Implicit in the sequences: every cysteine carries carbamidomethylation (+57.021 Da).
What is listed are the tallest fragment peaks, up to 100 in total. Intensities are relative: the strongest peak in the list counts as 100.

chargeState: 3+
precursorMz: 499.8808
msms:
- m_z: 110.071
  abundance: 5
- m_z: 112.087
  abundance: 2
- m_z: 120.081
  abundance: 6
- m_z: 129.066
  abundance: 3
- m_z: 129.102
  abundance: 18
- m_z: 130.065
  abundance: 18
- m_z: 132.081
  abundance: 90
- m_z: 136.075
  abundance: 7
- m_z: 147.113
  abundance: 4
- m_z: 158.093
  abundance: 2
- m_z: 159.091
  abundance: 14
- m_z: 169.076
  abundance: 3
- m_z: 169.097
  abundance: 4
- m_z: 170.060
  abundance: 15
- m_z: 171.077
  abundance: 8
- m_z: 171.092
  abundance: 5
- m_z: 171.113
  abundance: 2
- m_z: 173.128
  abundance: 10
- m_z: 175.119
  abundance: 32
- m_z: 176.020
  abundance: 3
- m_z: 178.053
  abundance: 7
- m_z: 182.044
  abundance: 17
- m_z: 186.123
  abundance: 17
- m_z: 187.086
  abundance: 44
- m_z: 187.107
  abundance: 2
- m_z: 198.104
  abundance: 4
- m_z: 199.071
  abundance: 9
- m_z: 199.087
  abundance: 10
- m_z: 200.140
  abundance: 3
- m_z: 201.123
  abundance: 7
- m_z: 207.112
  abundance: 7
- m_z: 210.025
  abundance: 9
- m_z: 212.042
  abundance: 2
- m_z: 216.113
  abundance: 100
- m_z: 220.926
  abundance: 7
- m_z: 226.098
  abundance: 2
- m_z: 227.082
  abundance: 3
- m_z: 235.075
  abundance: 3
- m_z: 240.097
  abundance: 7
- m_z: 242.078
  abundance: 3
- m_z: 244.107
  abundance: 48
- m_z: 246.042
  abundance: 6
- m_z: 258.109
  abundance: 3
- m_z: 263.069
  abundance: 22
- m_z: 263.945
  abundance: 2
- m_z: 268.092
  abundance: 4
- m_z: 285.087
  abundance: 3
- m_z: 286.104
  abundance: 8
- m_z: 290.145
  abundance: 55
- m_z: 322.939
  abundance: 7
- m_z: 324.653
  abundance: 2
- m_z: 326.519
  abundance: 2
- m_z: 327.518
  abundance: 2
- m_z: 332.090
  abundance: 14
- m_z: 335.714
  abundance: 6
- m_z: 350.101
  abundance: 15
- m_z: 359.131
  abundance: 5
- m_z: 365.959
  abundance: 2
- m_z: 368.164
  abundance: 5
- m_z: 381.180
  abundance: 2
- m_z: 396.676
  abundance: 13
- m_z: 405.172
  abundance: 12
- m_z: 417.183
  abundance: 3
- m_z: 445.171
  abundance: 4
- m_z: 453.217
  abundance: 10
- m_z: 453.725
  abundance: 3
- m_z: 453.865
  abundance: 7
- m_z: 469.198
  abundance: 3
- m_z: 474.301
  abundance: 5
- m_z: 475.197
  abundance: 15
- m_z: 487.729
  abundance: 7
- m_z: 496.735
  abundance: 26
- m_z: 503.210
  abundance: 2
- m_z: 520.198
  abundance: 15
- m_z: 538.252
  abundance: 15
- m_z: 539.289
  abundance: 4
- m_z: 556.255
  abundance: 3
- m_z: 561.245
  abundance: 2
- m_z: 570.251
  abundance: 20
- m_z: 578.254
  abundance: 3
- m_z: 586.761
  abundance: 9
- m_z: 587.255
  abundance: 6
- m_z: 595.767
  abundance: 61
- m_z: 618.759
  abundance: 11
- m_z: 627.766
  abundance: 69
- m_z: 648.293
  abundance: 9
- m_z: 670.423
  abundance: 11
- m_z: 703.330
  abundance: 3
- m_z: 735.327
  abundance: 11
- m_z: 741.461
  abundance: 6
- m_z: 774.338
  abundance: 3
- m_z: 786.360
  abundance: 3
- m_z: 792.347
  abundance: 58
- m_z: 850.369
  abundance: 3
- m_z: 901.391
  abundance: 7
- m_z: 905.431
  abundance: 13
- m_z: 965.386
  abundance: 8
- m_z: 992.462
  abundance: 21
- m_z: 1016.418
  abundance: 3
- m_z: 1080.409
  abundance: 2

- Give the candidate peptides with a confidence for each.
  1. GWDM[Oxidation]SLGSKDDDR	99%

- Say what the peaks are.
  175.12: y1, 290.15: y2, 405.17: y3, 520.20: y4, 648.29: y5, 324.65: y5^2, 735.33: y6, 368.16: y6^2, 792.35: y7, 396.68: y7^2, 905.43: y8, 453.22: y8^2, 992.46: y9, 496.74: y9^2, 570.25: y10^2, 627.77: y11^2, 244.11: b2, 359.13: b3, 158.09: y1-17, 774.34: y7-18, 487.73: y9-18^2, 538.25: y10-64^2, 561.25: y10-18^2, 595.77: y11-64^2, 618.76: y11-18^2, 226.10: b2-18, 216.11: a2, 171.11: internal-LG, 173.13: internal-SL-28, 201.12: internal-SL, 235.08: internal-M[Oxidation]S, 263.07: internal-DM[Oxidation], 332.09: internal-DM[Oxidation]S-18, 350.10: internal-DM[Oxidation]S, 112.09: immonium R-17, 159.09: immonium W, 453.73: y8^2+i

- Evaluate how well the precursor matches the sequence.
  From the calculated m/z, 499.8807, an error of +0.3 ppm follows.